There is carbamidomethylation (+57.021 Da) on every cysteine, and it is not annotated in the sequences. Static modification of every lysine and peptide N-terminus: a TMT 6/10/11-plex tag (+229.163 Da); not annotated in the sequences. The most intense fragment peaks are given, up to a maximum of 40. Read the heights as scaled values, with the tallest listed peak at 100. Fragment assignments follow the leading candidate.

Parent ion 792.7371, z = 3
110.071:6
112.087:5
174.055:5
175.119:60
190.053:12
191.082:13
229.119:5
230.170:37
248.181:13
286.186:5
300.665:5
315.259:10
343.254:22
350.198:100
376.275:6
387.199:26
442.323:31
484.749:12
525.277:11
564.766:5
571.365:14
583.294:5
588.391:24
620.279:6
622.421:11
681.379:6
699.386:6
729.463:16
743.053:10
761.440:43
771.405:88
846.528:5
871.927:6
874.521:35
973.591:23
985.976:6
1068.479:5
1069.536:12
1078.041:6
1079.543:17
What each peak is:
175.119 → y1
387.199 → y3
300.665 → y5(2+)
699.386 → y6
350.198 → y6(2+)
484.749 → y9(2+)
564.766 → y10(2+)
343.254 → b1
442.323 → b2
571.365 → b3
761.440 → b4
874.521 → b5
973.591 → b6
583.294 → y5-NH3
681.379 → y6-H2O
620.279 → y11-NH3(2+)
315.259 → a1
846.528 → a5
771.405 → precursor-CH4SO(3+)
229.119 → int(VE)
525.277 → int(PDVGR)
112.087 → imm(R-NH3)
230.170 → tag ion
Leading candidate: LVEW[Trp->Kynurenin]IVM[Oxidation]QCGPDVGRPDR
Match confidence: fairly high
PTMs: oxidation to kynurenine on W4 and oxidation on M7; Elemental formula: C99[13C]4H167N28[15N]O31S2; Theoretical neutral mass: 2375.1929 Da; Mass error: -1.4 ppm; Intensity explained: 77%; Residues whose order the peaks leave open: M7-Q8, G10-D12, G14-R15, P16-D17

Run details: The sample was obtained from Rattus norvegicus. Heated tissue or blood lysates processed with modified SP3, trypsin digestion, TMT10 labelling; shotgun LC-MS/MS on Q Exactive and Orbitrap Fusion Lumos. The proteins underwent trypsin digestion. For these spectra the fragmentation method was HCD.